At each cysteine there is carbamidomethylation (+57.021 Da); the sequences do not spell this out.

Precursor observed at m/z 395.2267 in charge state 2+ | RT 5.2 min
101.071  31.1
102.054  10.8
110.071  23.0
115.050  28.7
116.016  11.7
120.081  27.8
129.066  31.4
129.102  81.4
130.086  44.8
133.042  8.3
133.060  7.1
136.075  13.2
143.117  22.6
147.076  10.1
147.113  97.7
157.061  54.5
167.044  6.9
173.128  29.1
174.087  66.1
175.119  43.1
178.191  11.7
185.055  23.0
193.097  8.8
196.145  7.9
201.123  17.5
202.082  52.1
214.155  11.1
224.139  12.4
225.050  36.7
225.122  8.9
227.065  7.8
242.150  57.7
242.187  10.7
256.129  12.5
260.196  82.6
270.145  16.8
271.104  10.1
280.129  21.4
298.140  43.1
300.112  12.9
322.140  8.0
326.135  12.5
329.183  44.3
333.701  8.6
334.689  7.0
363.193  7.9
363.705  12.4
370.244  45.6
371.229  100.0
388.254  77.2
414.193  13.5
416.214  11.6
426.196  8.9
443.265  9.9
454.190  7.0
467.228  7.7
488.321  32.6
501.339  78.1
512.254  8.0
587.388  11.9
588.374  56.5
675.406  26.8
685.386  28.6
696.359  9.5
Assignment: NSSIQLK
ID confidence: 99%
Mods: none
Chemical formula: C33H60N10O12
Theoretical neutral mass: 788.4392 Da
Intensity explained: 60%
Bonds covered: 6 of 6
Observed mass: 788.439 Da
Stretches of unproven order: none
Fragment matches: 101.071 is imm. Q | 129.102 is y1-18 | 130.086 is y1-17 | 147.113 is y1 | 173.128 is SI-28 internal | 174.087 is a2 | 185.055 is b2-17 | 201.123 is SI internal | 202.082 is b2 | 214.155 is IQ-28 internal | 242.150 is IQ internal | 242.187 is y2-18 | 260.196 is y2 | 271.104 is b3-18 | 329.183 is SIQ internal | 370.244 is y3-18 | 371.229 is y3-17 | 388.254 is y3 | 416.214 is SSIQ internal | 501.339 is y4 | 588.374 is y5 | 675.406 is y6

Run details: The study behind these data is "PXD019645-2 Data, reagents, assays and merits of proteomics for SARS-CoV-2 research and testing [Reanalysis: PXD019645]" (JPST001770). Digested with trypsin. Acquisition was done on Orbitrap Fusion Lumos.